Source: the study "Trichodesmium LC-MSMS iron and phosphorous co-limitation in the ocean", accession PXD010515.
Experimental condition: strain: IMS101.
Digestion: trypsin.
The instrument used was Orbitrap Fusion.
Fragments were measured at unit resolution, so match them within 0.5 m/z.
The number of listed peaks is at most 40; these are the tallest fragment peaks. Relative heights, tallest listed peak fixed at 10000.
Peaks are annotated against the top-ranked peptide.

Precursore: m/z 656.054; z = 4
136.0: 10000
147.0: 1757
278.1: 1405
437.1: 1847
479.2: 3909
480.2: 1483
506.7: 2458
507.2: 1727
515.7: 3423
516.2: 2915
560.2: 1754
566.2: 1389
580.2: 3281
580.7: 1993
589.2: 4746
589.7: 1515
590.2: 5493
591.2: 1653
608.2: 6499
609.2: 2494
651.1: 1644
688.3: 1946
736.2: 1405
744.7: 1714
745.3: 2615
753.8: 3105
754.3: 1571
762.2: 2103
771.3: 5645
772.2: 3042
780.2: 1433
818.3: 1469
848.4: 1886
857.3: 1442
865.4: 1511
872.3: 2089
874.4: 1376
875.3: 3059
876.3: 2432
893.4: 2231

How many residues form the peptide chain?
Residues: 22.

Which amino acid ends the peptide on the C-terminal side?
K, that is, lysine.

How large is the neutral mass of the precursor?
Subtract 1.00728 from the m/z and multiply the result by 4: 2620.187 Da.

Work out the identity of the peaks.
136.0 (immonium Y); 147.0 (y1); 278.1 (y2); 437.1 (b4); 479.2 (y4); 480.2 (y4 M+1); 515.7 (b9^2); 589.2 (b10^2); 590.2 (y5-H2O); 608.2 (y5); 609.2 (y5 M+1); 744.7 (b13-H2O^2); 753.8 (b13^2); 762.2 (b7-H2O); 771.3 (y6); 772.2 (y6 M+1); 780.2 (b7); 818.3 (b14^2); 865.4 (a8 or y14^2); 872.3 (y7); 875.3 (b15^2); 893.4 (b8)

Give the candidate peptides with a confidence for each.
EGIHTQNIHFITDQDTYESNMK - confident

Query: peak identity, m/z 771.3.
Ion: y6. m/z: 771.3. Corresponds to the last 6 residues (YESNMK), charge 1+.

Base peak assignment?
Ion: immonium Y. m/z: 136.0. Corresponds to the immonium ion of tyrosine.